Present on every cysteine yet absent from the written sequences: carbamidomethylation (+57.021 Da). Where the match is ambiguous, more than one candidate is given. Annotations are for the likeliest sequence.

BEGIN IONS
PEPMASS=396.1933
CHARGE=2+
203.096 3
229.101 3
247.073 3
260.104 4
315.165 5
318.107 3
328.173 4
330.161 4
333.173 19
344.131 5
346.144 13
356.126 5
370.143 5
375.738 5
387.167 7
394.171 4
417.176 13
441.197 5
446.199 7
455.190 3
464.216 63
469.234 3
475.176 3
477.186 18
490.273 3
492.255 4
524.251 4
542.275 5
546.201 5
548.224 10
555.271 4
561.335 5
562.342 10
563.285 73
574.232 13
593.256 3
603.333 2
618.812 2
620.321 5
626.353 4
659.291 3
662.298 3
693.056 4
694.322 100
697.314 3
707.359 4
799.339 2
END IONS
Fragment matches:
  229.101 b2
  247.073 MD internal
  315.165 y3-H2O
  328.173 b3
  333.173 y3
  346.144 VMD internal
  417.176 VMDA internal
  441.197 b4-H2O
  446.199 y4-H2O
  464.216 y4
  477.186 MVMD internal
  563.285 y5
  574.232 b5
  694.322 y6
Suggested sequence: PMVMDAK
Est. probability: 0.98
Elemental formula: C33H58N8O10S2; Mass error: +0.4 ppm; Intensity explained: 71%; Source protein: Vinculin (VCL, P18206); Species: Homo sapiens; Observed mass: 790.372 Da; Order not shown by the fragments: A6-K7

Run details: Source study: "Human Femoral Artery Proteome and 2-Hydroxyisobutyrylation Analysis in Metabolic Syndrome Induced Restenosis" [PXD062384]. The sample was taken from Homo sapiens. For digestion, trypsin was used. The mass spectrometer used for acquisition was timsTOF Pro. Processing: isotope clusters collapsed and converted to charge 1; other peaks left as measured.